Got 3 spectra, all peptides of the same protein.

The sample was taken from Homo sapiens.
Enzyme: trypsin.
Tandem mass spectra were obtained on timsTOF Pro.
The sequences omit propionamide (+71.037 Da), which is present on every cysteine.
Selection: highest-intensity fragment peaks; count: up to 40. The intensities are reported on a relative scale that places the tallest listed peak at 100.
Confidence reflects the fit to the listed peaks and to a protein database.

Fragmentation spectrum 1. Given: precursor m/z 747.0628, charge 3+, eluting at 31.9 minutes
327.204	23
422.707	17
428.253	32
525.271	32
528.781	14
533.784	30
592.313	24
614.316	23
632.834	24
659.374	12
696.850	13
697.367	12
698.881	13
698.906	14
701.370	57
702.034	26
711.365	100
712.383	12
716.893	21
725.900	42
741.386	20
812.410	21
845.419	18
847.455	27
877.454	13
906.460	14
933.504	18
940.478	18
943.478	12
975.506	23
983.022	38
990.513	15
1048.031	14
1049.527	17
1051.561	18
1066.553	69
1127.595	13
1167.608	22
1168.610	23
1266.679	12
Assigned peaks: 422.71 b7^2; 528.78 b9^2; 592.31 y11^2; 632.83 b11^2; 659.37 y6; 696.85 b12^2; 701.37 y19^3; 711.37 b6-H2O; 741.39 p-NH3^3; 847.46 y8; 933.50 y17^2; 940.48 b17^2; 943.48 b8; 975.51 y9; 983.02 y18^2; 1051.56 y19^2; 1127.60 b10
Likeliest peptide: HHVLQNDVLAHQSTVEAVNK (secure)

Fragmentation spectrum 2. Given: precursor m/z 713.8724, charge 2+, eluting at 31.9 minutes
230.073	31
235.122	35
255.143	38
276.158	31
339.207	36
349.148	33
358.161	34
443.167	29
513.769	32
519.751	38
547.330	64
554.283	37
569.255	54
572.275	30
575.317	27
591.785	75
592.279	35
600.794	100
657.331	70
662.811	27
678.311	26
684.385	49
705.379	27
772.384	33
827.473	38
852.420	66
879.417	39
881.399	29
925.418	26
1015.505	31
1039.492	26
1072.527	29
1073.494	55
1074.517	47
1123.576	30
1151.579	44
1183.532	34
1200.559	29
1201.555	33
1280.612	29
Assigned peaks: 276.16 y2; 349.15 internal QGY; 358.16 internal DIE; 519.75 b9^2; 569.26 internal PNDIE; 575.32 b5; 591.79 y10-H2O^2; 592.28 y10-NH3^2; 600.79 y10^2; 657.33 y11^2; 852.42 y7; 1072.53 y9; 1151.58 b10; 1183.53 y10-NH3; 1200.56 y10; 1201.56 y10 isotope; 1280.61 b11
Likeliest peptide: LLQGYHPNDIEK (secure)

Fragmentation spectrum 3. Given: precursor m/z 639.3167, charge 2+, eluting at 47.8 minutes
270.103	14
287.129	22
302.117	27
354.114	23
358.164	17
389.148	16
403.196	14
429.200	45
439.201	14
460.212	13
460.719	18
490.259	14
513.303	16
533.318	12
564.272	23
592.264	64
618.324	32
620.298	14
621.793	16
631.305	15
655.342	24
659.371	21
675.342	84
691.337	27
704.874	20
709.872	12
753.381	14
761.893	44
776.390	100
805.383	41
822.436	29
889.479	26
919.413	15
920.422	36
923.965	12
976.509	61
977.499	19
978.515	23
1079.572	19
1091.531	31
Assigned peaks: 302.12 b2; 389.15 b3; 490.26 y4; 618.32 y5; 675.34 y6; 776.39 y7; 889.48 y8; 976.51 y9; 1091.53 y10
Likeliest peptide: WDSLTGQLSDR (secure)

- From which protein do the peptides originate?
  Dystonin (DST, Q03001).